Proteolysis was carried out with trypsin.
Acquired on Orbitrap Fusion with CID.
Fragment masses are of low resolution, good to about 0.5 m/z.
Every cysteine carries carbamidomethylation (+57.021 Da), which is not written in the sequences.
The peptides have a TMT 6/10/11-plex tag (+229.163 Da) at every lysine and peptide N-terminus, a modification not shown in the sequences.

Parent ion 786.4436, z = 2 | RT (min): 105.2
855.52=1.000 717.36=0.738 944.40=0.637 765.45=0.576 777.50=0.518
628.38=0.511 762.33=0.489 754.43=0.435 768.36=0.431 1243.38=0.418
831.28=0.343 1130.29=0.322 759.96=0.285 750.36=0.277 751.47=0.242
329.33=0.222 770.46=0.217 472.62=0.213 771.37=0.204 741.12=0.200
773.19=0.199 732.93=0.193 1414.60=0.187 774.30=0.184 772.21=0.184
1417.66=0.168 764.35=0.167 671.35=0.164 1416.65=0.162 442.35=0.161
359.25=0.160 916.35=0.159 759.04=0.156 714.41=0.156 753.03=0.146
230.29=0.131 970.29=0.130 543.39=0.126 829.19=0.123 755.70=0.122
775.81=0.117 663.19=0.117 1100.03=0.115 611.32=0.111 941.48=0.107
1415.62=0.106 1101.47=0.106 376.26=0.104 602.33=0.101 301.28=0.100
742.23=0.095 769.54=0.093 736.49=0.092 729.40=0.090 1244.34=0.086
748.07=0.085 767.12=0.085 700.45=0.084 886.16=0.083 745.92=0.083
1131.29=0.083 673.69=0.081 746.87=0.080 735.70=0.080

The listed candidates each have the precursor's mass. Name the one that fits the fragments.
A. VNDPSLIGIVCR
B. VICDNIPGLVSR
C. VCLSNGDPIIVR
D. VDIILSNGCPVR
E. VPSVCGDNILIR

The answer is VICDNIPGLVSR, option B. b and y ions matched in the spectrum: 6 for A, 12 for B, 6 for C, 2 for D and 6 for E.

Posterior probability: 99%
Labelled peaks: y6 at 628.38, y7 at 741.12, y8 at 855.52, y9 at 970.29, y10 at 1130.29, y11 at 1243.38, b1 at 329.33, b2 at 442.35, b3 at 602.33, b4 at 717.36, b5 at 831.28, b6 at 944.40, y6-NH3 at 611.32, a1 at 301.28, parent-H2O++ at 777.50, y7 isotope at 742.23, y10 isotope at 1131.29, y11 isotope at 1244.34